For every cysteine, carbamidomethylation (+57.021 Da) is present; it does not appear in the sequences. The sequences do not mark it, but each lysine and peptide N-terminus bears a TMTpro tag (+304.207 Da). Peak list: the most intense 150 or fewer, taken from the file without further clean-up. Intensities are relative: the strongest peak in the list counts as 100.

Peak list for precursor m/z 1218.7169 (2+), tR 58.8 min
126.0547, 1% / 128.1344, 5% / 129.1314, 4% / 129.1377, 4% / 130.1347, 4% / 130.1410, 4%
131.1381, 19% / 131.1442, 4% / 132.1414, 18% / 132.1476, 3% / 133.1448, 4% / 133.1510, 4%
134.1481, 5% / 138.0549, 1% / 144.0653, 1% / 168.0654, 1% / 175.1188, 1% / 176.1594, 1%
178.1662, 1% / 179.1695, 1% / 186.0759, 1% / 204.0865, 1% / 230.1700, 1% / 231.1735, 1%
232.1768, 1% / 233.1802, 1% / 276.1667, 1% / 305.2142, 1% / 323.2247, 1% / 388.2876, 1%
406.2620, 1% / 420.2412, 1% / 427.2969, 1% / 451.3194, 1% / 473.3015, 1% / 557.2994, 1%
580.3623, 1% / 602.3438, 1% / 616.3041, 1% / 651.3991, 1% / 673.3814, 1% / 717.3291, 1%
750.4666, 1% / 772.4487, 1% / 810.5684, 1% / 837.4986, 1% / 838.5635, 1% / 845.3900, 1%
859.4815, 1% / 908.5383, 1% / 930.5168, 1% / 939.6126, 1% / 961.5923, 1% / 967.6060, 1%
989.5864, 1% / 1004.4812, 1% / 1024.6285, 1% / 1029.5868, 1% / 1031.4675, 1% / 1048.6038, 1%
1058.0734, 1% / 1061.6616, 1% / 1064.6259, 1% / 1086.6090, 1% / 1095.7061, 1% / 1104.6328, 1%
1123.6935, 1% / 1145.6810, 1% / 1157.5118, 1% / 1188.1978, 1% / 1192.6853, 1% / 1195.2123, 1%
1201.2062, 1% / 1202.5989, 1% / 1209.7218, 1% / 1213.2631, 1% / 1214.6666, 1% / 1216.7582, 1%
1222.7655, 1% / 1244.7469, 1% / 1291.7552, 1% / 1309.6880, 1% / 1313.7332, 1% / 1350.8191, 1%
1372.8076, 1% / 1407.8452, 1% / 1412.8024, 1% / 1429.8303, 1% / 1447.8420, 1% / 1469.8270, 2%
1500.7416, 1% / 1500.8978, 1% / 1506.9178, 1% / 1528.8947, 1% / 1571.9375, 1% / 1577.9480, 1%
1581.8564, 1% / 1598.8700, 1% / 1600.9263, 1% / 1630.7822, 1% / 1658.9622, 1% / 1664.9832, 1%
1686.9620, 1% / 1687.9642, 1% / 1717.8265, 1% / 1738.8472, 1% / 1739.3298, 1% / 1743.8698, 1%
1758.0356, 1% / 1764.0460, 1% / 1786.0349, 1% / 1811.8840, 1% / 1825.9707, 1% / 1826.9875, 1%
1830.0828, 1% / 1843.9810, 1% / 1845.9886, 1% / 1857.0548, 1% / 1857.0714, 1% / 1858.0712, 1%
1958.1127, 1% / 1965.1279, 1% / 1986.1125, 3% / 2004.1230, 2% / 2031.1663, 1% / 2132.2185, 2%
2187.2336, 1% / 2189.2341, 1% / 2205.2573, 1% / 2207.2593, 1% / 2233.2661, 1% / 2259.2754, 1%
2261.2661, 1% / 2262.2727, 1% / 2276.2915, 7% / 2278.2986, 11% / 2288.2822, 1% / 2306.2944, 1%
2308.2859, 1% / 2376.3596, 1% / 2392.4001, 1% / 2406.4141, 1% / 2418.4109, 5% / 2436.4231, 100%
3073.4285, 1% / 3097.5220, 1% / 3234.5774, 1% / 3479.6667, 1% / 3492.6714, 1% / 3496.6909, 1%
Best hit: TKEGVVQGVASVAEK + a sodium ion in place of a proton (+21.982 Da) (site open)
Confidence in the match: tentative, 40%
Other possibilities: none of these (tentative, 60%)
Annotation: 2436.4231 = precursor+, 131.1381 = tag reporter, 132.1414 = tag reporter, 134.1481 = tag reporter, 128.1344 = tag reporter, 129.1314 = tag reporter, 130.1410 = tag reporter, 133.1448 = tag reporter, 130.1347 = tag reporter, 129.1377 = tag reporter, 131.1442 = tag reporter, 133.1510 = tag reporter, 132.1476 = tag reporter, 1986.1125 = b14+, 1469.8270 = y12+, 451.3194 = y1+, 2031.1663 = y14+, 967.6060 = b3+, 305.2142 = tag ion, 1086.6090 = y8+, 1313.7332 = y10+, 1214.6666 = y9+, 1598.8700 = y13+, 673.3814 = y3+, 930.5168 = y6+, 1958.1127 = a14+, 1222.7655 = b6+, 838.5635 = b2+, 1123.6935 = b5+, 859.4815 = y5+, 1350.8191 = b7+, 406.2620 = b1+, 1506.9178 = b9+, 772.4487 = y4+, 1095.7061 = a5+, 1024.6285 = b4+, 1412.8024 = y11+, 1407.8452 = b8+, 1029.5868 = y7+, 1577.9480 = b10+, 939.6126 = a3+, 602.3438 = y2+, 1664.9832 = b11+, 810.5684 = a2+, 1764.0460 = b12+

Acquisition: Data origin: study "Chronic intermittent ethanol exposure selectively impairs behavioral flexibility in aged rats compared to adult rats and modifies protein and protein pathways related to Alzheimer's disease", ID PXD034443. This sample is of Rattus norvegicus origin. Experimental condition: material: hippocampus; time: aged (70 weeks old at start); tmt mix: ethanol gavage and water gavage rats; fraction: 8. Proteolysis: trypsin. Instrument | Q Exactive HF.